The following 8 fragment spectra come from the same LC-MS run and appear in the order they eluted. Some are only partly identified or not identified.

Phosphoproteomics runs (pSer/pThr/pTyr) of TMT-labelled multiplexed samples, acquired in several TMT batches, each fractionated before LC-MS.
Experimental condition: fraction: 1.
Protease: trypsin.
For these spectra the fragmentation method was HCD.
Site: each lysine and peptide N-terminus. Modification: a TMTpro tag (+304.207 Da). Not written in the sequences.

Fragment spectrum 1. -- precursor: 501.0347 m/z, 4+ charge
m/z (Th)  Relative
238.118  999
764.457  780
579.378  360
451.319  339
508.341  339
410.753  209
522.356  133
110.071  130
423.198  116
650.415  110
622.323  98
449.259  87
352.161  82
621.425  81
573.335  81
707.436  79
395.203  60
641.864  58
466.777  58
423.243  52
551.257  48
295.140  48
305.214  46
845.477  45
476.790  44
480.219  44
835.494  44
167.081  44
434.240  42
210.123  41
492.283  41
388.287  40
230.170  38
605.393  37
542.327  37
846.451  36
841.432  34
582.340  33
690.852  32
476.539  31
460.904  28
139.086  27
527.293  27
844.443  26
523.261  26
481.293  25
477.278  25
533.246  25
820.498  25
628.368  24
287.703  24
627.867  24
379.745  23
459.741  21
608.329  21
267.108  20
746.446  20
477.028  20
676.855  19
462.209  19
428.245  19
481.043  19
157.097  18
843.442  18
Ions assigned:
| m/z | ion |
|---|---|
| 110.071 | H immonium |
| 287.703 | b_2^2 |
| 305.214 | whole tag |
| 379.745 | y_4^2 |
| 410.753 | b_4-98^2 |
| 451.319 | y_1 |
| 459.741 | b_4^2 |
| 460.904 | b_8^3 |
| 476.539 | precursor-98^4 |
| 476.790 | precursor-98^4 iso1 |
| 508.341 | y_2 |
| 542.327 | y_7^2 |
| 573.335 | b_7-98^2 |
| 621.425 | y_3 |
| 622.323 | b_7^2 |
| 641.864 | b_8-98^2 |
| 690.852 | b_8^2 |
| 820.498 | b_4-98 |
Candidate sequences:
* LRYT[Phospho]PVEHLGK: very high

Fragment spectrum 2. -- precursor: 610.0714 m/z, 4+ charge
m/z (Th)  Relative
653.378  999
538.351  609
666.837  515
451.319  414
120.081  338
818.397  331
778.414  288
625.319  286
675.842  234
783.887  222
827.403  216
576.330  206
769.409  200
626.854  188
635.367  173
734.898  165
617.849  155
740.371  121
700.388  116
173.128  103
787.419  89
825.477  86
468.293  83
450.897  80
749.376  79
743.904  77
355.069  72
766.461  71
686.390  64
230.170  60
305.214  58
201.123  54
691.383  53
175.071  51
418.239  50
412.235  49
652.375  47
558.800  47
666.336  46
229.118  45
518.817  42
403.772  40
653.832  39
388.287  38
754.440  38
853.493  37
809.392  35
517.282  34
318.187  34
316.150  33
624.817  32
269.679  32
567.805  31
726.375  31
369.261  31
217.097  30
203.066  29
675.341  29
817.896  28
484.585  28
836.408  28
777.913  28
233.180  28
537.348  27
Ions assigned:
| m/z | ion |
|---|---|
| 120.081 | F immonium |
| 173.128 | internal SI-28 |
| 175.071 | internal SS |
| 201.123 | internal SI |
| 203.066 | internal DS |
| 229.118 | internal ID |
| 269.679 | y_2^2 |
| 305.214 | whole tag |
| 316.150 | internal SID |
| 318.187 | y_3-18^2 |
| 369.261 | b_1^2 |
| 403.772 | b_2-98^2 |
| 451.319 | y_1 |
| 468.293 | b_3-98^2 |
| 517.282 | b_3^2 |
| 518.817 | b_4-98^2 |
| 538.351 | y_2 |
| 558.800 | b_4-18^2 |
| 567.805 | b_4^2 |
| 576.330 | b_5-98^2 |
| 625.319 | b_5^2 |
| 626.854 | b_6-98^2 |
| 635.367 | y_3-18 |
| 653.378 | y_3 |
| 666.837 | b_6-18^2 |
| 675.842 | b_6^2 |
| 700.388 | b_7-98^2 |
| 740.371 | b_7-18^2 |
| 743.904 | b_8-98^2 |
| 749.376 | b_7^2 |
| 766.461 | y_4 |
| 783.887 | b_8-18^2 |
| 787.419 | b_9-98^2 |
| 827.403 | b_9-18^2 |
| 836.408 | b_9^2 |
| 853.493 | y_5 |
Candidate sequences:
* KS[Phospho]ETDTFSSIDSK: very high

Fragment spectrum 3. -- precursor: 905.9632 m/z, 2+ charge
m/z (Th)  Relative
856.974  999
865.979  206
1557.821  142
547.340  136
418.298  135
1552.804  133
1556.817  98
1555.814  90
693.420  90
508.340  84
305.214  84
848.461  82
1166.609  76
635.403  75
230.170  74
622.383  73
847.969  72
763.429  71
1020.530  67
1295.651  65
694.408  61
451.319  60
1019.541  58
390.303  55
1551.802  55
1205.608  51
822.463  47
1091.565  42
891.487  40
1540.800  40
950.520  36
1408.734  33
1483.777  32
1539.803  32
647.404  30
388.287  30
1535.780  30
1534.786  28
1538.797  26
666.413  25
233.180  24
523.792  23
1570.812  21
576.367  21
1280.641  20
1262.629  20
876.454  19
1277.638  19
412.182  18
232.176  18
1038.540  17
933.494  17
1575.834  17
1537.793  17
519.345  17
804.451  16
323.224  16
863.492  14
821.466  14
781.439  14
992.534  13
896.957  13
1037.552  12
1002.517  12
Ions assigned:
| m/z | ion |
|---|---|
| 305.214 | whole tag |
| 390.303 | a_1 |
| 418.298 | b_1 |
| 451.319 | y_1 |
| 508.340 | y_2 |
| 519.345 | a_2 |
| 547.340 | b_2 |
| 622.383 | y_3 |
| 666.413 | a_3 |
| 693.420 | y_4 |
| 694.408 | b_3 |
| 763.429 | b_4-98 |
| 804.451 | y_5-18 |
| 822.463 | y_5 |
| 856.974 | precursor-98^2 |
| 891.487 | b_5-98 |
| 896.957 | precursor-18^2 |
| 933.494 | y_6-17 |
| 950.520 | y_6 |
| 1019.541 | y_7-98 |
| 1020.530 | b_6-98 |
| 1091.565 | b_7-98 |
| 1166.609 | y_8-98 |
| 1205.608 | b_8-98 |
| 1262.629 | b_9-98 |
| 1295.651 | y_9-98 |
Candidate sequences:
* LEFS[Phospho]QEANGK: very high

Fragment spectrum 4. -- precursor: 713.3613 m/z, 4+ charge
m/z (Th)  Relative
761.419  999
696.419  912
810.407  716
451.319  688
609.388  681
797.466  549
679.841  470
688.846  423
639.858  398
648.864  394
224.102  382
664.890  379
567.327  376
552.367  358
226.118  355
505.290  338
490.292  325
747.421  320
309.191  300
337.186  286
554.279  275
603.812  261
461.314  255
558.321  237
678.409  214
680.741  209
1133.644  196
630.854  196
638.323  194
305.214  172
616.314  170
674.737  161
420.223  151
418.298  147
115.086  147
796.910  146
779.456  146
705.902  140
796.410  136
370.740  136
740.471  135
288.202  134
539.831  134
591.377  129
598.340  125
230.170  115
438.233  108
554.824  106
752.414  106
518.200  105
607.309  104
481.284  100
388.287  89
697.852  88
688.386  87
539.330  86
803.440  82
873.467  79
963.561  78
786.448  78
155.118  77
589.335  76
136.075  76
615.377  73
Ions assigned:
| m/z | ion |
|---|---|
| 226.118 | internal PQ |
| 305.214 | whole tag |
| 370.740 | b_4-98^2 |
| 451.319 | y_1 |
| 461.314 | b_1 |
| 490.292 | y_7-98^2 |
| 505.290 | b_7-98^2 |
| 552.367 | y_2 |
| 554.279 | b_7^2 |
| 554.824 | b_8-98^2 |
| 567.327 | y_9-98^2 |
| 591.377 | y_3-18 |
| 598.340 | b_9-98^2 |
| 603.812 | b_8^2 |
| 607.309 | y_9-18^2 |
| 609.388 | y_3 |
| 616.314 | y_9^2 |
| 638.323 | b_9-18^2 |
| 648.864 | b_10-98^2 |
| 678.409 | y_4-18 |
| 688.846 | b_10-18^2 |
| 696.419 | y_4 |
| 697.852 | b_10^2 |
| 740.471 | b_4-98 |
| 761.419 | b_12-98^2 |
| 779.456 | y_5-18 |
| 797.466 | y_5 |
| 810.407 | b_12^2 |
| 1133.644 | y_9-98 |
Candidate sequences:
* RPLS[Phospho]GPDVSTPQPGS[Phospho]LTSGTK: high

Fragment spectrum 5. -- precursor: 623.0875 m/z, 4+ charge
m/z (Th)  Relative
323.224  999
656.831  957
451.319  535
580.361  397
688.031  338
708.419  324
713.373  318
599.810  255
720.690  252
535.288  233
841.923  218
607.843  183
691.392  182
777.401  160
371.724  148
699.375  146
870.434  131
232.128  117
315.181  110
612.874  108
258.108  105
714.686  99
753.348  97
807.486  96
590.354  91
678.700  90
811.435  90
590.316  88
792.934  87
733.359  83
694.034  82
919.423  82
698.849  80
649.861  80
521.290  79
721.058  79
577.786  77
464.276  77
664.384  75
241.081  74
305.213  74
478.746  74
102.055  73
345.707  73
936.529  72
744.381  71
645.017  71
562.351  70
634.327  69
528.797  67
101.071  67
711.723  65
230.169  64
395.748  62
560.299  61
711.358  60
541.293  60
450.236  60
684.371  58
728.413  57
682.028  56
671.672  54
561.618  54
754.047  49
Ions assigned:
| m/z | ion |
|---|---|
| 101.071 | Q immonium |
| 102.055 | E immonium |
| 258.108 | internal QE |
| 305.213 | whole tag |
| 345.707 | y_3-18^2 |
| 450.236 | b_5^2 |
| 451.319 | y_1 |
| 478.746 | b_6^2 |
| 535.288 | b_7^2 |
| 562.351 | y_2-18 |
| 580.361 | y_2 |
| 599.810 | b_8^2 |
| 607.843 | b_9-98^2 |
| 656.831 | b_9^2 |
| 664.384 | b_10-98^2 |
| 691.392 | y_3-17 |
| 708.419 | y_3 |
| 713.373 | b_10^2 |
| 728.413 | b_11-98^2 |
| 777.401 | b_11^2 |
| 792.934 | b_12-98^2 |
| 807.486 | y_4 |
| 841.923 | b_12^2 |
| 936.529 | y_5 |
Candidate sequences:
* RSS[Phospho]AIGIENIQEVQEK: low
* RS[Phospho]SAIGIENIQEVQEK: very low

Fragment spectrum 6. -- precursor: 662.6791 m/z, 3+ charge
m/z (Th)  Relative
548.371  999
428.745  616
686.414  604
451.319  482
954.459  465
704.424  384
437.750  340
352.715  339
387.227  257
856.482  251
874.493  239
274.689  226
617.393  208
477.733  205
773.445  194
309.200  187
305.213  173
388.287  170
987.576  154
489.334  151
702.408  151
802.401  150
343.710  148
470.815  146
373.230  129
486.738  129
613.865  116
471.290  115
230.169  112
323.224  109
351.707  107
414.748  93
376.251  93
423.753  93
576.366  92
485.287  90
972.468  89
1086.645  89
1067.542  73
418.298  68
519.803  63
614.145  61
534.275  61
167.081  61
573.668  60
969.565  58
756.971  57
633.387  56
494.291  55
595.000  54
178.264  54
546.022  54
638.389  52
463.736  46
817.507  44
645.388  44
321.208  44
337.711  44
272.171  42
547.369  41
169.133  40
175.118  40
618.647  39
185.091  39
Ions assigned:
| m/z | ion |
|---|---|
| 274.689 | y_2^2 |
| 305.213 | whole tag |
| 309.200 | y_3-98^2 |
| 352.715 | y_4-98^2 |
| 376.251 | b_1 |
| 451.319 | y_1 |
| 489.334 | b_2 |
| 548.371 | y_2 |
| 576.366 | b_3 |
| 617.393 | y_3-98 |
| 633.387 | b_4 |
| 702.408 | b_5-98 |
| 704.424 | y_4-98 |
| 773.445 | b_6-98 |
| 802.401 | y_4 |
| 874.493 | b_7-98 |
| 954.459 | b_7-18 |
| 972.468 | b_7 |
| 987.576 | b_8-98 |
| 1067.542 | b_8-18 |
| 1086.645 | b_9-98 |
Candidate sequences:
* ALSGS[Phospho]ATLVSS[Phospho]PK: very high

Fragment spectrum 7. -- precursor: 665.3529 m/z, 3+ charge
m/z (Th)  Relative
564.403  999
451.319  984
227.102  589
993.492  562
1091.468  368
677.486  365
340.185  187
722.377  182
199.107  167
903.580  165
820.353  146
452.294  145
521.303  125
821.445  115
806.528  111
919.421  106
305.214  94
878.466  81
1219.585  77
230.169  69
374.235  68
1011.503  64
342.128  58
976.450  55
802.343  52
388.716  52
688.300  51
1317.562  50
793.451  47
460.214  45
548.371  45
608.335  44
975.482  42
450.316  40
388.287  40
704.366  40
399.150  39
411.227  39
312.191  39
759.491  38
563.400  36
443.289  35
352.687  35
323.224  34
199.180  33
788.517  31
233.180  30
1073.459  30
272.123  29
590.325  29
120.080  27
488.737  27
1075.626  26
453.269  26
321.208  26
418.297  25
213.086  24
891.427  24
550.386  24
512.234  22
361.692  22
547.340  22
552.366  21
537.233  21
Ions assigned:
| m/z | ion |
|---|---|
| 120.080 | F immonium |
| 199.107 | internal PE-28 |
| 213.086 | internal DP |
| 227.102 | internal PE |
| 272.123 | internal VGD |
| 305.214 | whole tag |
| 340.185 | internal PEI |
| 342.128 | internal DPE |
| 399.150 | internal GDPE |
| 443.289 | y_5-18^2 |
| 451.319 | y_1 |
| 452.294 | y_5^2 |
| 453.269 | internal PEII |
| 521.303 | b_2-98 |
| 564.403 | y_2 |
| 608.335 | b_3-98 |
| 677.486 | y_3 |
| 688.300 | b_3-18 |
| 722.377 | b_4-98 |
| 788.517 | y_4-18 |
| 802.343 | b_4-18 |
| 806.528 | y_4 |
| 820.353 | b_4 |
| 821.445 | b_5-98 |
| 878.466 | b_6-98 |
| 891.427 | a_5 |
| 903.580 | y_5 |
| 919.421 | b_5 |
| 976.450 | b_6 |
| 993.492 | b_7-98 |
| 1073.459 | b_7-18 |
| 1075.626 | y_7 |
| 1091.468 | b_7 |
| 1219.585 | b_9-98 |
| 1317.562 | b_9 |
Candidate sequences:
* S[Phospho]FSNVGDPEIIK: very high

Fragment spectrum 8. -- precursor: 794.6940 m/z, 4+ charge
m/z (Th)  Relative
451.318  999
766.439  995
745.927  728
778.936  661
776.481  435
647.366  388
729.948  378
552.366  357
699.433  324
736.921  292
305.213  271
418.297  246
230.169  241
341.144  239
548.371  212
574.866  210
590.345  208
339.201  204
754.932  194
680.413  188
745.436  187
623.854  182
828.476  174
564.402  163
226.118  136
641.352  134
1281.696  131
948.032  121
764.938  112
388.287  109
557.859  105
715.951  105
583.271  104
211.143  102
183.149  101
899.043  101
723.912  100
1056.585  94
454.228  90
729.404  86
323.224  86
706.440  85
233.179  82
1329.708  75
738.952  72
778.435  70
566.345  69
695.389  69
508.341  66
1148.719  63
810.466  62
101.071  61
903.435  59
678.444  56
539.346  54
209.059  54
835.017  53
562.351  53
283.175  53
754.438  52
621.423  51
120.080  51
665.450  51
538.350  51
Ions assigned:
| m/z | ion |
|---|---|
| 101.071 | Q immonium |
| 120.080 | F immonium |
| 226.118 | internal APG |
| 305.213 | whole tag |
| 339.201 | internal PLQ |
| 341.144 | internal PQD |
| 451.318 | y_1 |
| 454.228 | internal PQDL |
| 539.346 | b_5-98^2 |
| 552.366 | y_2 |
| 574.866 | b_6-98^2 |
| 583.271 | internal PQDLE |
| 623.854 | b_6^2 |
| 641.352 | y_8^2 |
| 680.413 | b_9-98^2 |
| 699.433 | y_3 |
| 729.404 | b_9^2 |
| 729.948 | b_10-98^2 |
| 778.936 | b_10^2 |
| 810.466 | y_4-18 |
| 828.476 | y_4 |
| 835.017 | b_12-98^2 |
| 899.043 | b_13-98^2 |
| 948.032 | b_13^2 |
| 1056.585 | y_6 |
| 1148.719 | b_6-98 |
| 1281.696 | y_8 |
Candidate sequences:
* VKTS[Phospho]AAPGGVPLQPQDLEFTK: moderate
* VKT[Phospho]SAAPGGVPLQPQDLEFTK: very low